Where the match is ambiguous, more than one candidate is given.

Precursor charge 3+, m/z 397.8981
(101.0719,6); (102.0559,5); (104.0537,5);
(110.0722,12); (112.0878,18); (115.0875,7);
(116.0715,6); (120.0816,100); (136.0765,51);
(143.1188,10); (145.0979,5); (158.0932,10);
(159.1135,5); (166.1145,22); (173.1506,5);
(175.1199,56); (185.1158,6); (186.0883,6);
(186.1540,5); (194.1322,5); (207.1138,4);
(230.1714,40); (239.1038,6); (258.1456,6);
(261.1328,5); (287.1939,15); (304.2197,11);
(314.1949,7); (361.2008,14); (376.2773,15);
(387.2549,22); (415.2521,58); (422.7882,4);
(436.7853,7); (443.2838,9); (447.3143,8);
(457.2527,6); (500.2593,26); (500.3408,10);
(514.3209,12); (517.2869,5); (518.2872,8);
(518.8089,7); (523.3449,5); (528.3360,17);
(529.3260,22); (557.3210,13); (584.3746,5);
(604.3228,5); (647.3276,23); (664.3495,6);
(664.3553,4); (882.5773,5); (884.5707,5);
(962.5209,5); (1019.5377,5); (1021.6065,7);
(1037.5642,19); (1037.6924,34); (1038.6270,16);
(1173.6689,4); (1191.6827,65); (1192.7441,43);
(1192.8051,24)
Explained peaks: 175.1199 is y1 +R, 166.1145 is y2++ +R, 517.2869 is y4 +GE, 664.3553 is y5 +F, 287.1939 is b1 +[TMT6plex]-G, 415.2521 is b2 +Q, 528.3360 is b3 +L, 158.0932 is y1-NH3, 314.1949 is y2-NH3, 500.2593 is y4-NH3, 647.3276 is y5-NH3, 387.2549 is a2, 500.3408 is a3, 1191.6827 is prec, 101.0719 is Imm-Q, 102.0559 is Imm-E, 112.0878 is Imm-R-NH3, 120.0816 is Imm-F, 230.1714 is intact tag
Assignment: [TMT6plex]-GQLFGERR
Confidence: very high, 99%
Calculated monoisotopic mass: 1190.6723 Da; Matched intensity: 52%; Backbone bonds with an ion: 6 of 7; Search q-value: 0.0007; Source protein: NAD-glutamate dehydrogenase (gudB, Q0KBX7); Precursor neutral mass: 1190.672 Da; Order taken from the database: G5-E6

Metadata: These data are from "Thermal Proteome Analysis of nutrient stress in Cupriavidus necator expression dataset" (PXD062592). Material from Cupriavidus necator H16 was analysed. The sample: strain: H16; material: cells. Proteins were cut into peptides with trypsin. The data come from Q Exactive. Note that fragments of known charge are reported as if singly charged.